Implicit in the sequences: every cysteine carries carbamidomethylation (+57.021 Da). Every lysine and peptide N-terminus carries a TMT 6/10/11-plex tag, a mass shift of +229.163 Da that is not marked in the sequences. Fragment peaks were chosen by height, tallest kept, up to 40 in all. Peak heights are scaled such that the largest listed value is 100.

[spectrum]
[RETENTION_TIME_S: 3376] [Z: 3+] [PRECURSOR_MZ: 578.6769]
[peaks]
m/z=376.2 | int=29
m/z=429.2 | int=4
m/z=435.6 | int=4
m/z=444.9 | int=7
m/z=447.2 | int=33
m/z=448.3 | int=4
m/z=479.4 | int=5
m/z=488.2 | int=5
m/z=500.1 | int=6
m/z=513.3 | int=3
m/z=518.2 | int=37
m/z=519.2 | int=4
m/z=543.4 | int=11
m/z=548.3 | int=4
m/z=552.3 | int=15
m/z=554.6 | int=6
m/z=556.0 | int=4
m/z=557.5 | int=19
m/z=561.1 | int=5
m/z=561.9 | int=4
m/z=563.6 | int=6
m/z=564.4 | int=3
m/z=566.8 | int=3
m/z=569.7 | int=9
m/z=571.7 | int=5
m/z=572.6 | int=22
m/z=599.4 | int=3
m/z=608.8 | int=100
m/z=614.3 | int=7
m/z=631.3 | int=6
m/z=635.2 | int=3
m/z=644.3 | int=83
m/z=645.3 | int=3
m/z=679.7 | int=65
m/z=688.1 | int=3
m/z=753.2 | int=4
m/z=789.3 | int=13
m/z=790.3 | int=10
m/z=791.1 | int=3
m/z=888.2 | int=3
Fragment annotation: 376.2 is y1, 447.2 is y2, 518.2 is y3, 631.3 is y4, 789.3 is b7, 488.2 is b9^2+, 552.3 is b10^2+, 608.8 is b11^2+, 644.3 is b12^2+, 679.7 is b13^2+, 429.2 is y2-H2O, 614.3 is y4-NH3, 543.4 is b10-H2O^2+, 572.6 is prec-H2O^3+, 448.3 is y2 13C, 519.2 is y3 13C
Ranking: {"SGASLGSVSQLAAK": "99%"}
Modifications: only the fixed ones
Chemical formula: C69[13C]8H134N18[15N]2O24
Precursor error: -0.0 ppm
Cleavages seen: 6 of 13
Protein: CDKN2A-interacting protein (Cdkn2aip, Q8BI72)
Location: 368-381
Order taken from the database: S1-S7, V8-S9

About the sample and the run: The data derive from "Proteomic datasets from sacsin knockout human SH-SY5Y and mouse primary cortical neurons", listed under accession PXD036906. Sample source (organism): Mus musculus. The study asks how loss of sacsin, the protein mutated in the inherited cerebellar ataxia ARSACS, causes cellular deficits. Sacsin knockout and wild type human SH-SY5Y cells and mouse primary cortical neurons were profiled by proteome, phosphoproteome, kinome and surfaceome analyses. The single run here is a TMT-multiplexed primary neuron proteome search result that combines both genotypes. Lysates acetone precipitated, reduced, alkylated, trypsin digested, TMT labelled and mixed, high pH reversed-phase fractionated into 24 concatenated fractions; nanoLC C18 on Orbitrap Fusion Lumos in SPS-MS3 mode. Proteolysis was carried out with trypsin. The fragmentation method was CID. Fragment m/z values are accurate only to about 0.5.